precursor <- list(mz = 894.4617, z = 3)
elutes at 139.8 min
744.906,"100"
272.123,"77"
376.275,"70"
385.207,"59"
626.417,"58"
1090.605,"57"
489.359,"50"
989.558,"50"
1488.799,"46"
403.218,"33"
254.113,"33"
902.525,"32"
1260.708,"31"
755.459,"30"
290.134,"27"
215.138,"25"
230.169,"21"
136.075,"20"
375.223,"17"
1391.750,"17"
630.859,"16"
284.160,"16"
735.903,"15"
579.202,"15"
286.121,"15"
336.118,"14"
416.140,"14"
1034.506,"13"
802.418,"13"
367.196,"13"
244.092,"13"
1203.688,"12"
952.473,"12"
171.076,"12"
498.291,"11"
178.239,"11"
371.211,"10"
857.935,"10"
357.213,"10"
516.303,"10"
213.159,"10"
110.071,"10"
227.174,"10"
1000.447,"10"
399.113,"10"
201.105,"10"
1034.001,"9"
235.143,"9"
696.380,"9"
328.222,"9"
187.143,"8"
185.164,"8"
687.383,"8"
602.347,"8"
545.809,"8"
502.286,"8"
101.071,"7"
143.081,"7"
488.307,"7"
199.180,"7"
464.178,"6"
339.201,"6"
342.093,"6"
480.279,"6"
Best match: TSTLIVYGDQDPMGLTSFEHLK[+229.1629]
How sure: 99%
Mods: a TMT 6/10/11-plex tag on K22 | Molecular formula: C117[13C]4H190N27[15N]O38S | Monoisotopic mass: 2680.3621 Da | Precursor error: +0.4 ppm | Explained intensity: 86% | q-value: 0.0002 | Source protein: Putative protein-lysine deacylase ABHD14B (ABHD14B, A0ABI8A1N4) | Organism: Felis catus
Fragment annotation: immonium Q 101.071, immonium H 110.071, immonium Y 136.075, b2-H2O 171.076, internal IV-CO 185.164, internal TL-CO 187.143, internal LI-CO 199.180, internal IV 213.159, internal TL 215.138, internal LI 227.174, intact tag 230.169, internal DQ 244.092, b3-H2O 272.123, internal PMG 286.121, b3 290.134, internal TLI 328.222, internal YGD 336.118, a4 375.223, y1 376.275, b4-H2O 385.207, b4 403.218, internal GDQD 416.140, internal YGDQ 464.178, a5 488.307, y2 489.359, b5-H2O 498.291, b5 516.303, y7(2+) 545.809, y8(2+) 602.347, y3 626.417, y9(2+) 630.859, y10(2+) 696.380, y11-H2O(2+) 735.903, y11(2+) 744.906, y4 755.459, y12(2+) 802.418, y13-NH3(2+) 857.935, y5 902.525, y15(2+) 952.473, y6 989.558, y16(2+) 1034.001, y16(2+)+i 1034.506, y7 1090.605, y8 1203.688, y9 1260.708, y10 1391.750, y11 1488.799

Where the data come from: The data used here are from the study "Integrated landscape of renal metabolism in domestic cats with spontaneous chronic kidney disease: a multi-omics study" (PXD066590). This sample is of Felis catus origin. Recorded for this sample: material: kidney cortex. The proteins had been digested by trypsin. Measurements were performed with Orbitrap Fusion Lumos as the instrument.